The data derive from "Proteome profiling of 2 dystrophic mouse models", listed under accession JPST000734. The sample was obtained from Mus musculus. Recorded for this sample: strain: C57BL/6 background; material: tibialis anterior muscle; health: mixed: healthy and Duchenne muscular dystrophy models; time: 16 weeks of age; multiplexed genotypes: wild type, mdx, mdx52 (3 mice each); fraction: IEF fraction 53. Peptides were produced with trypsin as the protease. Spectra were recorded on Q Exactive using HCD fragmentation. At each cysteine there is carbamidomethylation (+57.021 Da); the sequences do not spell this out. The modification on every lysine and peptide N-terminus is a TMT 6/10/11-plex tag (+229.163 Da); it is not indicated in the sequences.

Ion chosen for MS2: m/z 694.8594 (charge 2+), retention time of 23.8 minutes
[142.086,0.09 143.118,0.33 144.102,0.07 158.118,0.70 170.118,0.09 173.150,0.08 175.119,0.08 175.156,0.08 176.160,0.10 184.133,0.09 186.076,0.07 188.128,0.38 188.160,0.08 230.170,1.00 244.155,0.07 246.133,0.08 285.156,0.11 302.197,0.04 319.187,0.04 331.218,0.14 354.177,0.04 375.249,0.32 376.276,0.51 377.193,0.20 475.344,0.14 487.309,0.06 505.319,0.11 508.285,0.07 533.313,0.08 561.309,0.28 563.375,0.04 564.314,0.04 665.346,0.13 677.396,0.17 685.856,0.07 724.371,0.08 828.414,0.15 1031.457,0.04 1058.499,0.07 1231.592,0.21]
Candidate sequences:
#1 TTEYCEK (prob. 99%)
Molecular formula: C54[13C]8H99N11[15N]2O20S
Mass error: -1.2 ppm
Explained intensity: 41%
Bond coverage: 5 of 6
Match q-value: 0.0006
Species: Mus musculus
Precursor neutral mass: 1387.704 Da
Explained peaks:
* 230.17 = intact tag
* 331.22 = b1
* 376.28 = y1
* 487.31 = y2-H2O
* 505.32 = y2
* 533.31 = a3
* 561.31 = b3
* 665.35 = y3
* 685.86 = precursor-H2O^2
* 724.37 = b4
* 828.41 = y4
* 1058.50 = y6